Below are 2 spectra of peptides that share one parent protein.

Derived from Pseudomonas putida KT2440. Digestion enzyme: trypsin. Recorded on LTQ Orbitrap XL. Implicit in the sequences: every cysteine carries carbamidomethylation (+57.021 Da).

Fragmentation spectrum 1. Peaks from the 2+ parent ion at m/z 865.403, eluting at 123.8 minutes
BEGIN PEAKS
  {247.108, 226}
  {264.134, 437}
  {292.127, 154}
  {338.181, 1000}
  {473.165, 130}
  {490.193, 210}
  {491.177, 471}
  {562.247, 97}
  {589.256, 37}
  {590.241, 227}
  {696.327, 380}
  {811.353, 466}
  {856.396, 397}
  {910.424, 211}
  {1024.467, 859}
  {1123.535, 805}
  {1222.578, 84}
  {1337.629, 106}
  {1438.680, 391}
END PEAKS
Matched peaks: 264.134 a2; 292.127 b2; 338.181 y2; 490.193 b4-H2O; 491.177 b4-NH3; 589.256 b5-H2O; 590.241 b5-NH3; 696.327 y6; 811.353 y7; 856.396 precursor-H2O^2+; 910.424 y8; 1024.467 y9; 1123.535 y10; 1337.629 y12; 1438.680 y13
Possible peptides:
1. QYTDVVNVDSGVDYR (99%)

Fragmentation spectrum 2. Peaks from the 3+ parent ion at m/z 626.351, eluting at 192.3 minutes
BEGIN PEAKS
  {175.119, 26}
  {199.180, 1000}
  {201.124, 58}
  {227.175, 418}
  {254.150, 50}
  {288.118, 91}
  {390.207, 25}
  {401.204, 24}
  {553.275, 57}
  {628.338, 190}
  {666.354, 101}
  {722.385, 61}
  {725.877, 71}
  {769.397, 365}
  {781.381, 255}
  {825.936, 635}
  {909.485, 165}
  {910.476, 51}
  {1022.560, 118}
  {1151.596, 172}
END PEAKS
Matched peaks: 175.119 y1; 199.180 a2; 201.124 internal IS; 227.175 b2; 288.118 internal SAE; 390.207 y4; 401.204 internal ISAE; 553.275 y5; 666.354 y6; 725.877 y13^2+; 769.397 y14^2+; 781.381 y7; 825.936 y15^2+; 909.485 y8; 1022.560 y9; 1151.596 y10
Possible peptides:
1. LIISAEVELKDLYTGGR (99%)

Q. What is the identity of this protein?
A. Cell division protein ZapE (zapE, Q88NA0).

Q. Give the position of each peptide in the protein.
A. QYTDVVNVDSGVDYR (188-202), LIISAEVELKDLYTGGR (321-337).

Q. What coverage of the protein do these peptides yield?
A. 32 of 364 residues (9%).